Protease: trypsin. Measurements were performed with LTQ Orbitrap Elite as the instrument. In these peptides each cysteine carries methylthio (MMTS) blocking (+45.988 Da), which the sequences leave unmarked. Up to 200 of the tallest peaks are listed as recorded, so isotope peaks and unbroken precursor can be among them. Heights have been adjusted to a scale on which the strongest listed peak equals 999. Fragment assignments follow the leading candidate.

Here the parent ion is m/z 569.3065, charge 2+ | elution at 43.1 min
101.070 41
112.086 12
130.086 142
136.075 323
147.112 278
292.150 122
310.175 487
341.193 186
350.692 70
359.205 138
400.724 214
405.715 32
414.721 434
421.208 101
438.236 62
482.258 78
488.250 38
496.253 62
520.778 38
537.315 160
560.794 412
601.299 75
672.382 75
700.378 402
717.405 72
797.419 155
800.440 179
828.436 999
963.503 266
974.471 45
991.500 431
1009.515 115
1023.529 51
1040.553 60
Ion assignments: 147.112 = y1 +K; 310.175 = y2 +Y; 438.236 = y3 +Q; 601.299 = y4 +Y; 797.419 = y6 +PV; 1040.553 = y8 +SR; 520.778 = y8^2+; 341.193 = b3 +PSR; 537.315 = b5 +PV; 700.378 = b6 +Y; 350.692 = b6^2+; 828.436 = b7 +Q; 414.721 = b7^2+; 991.500 = b8 +Y; 496.253 = b8^2+; 130.086 = y1-NH3; 421.208 = y3-NH3; 1023.529 = y8-NH3; 405.715 = b7-H2O^2+; 974.471 = b8-NH3; 672.382 = a6; 800.440 = a7; 963.503 = a8; 560.794 = p-NH3^2+; 488.250 = int PVYQ; 101.070 = immonium Q; 112.086 = immonium R-NH3; 136.075 = immonium Y
Rank 1: PSRPVYQYK
Confidence: near certain
Other possibilities: -
PTMs: none | Monoisotopic mass: 1136.5978 Da | Explained intensity: 88% | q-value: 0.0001 | Observed mass: 1136.598 Da | Cleavage: one end was not made by the enzyme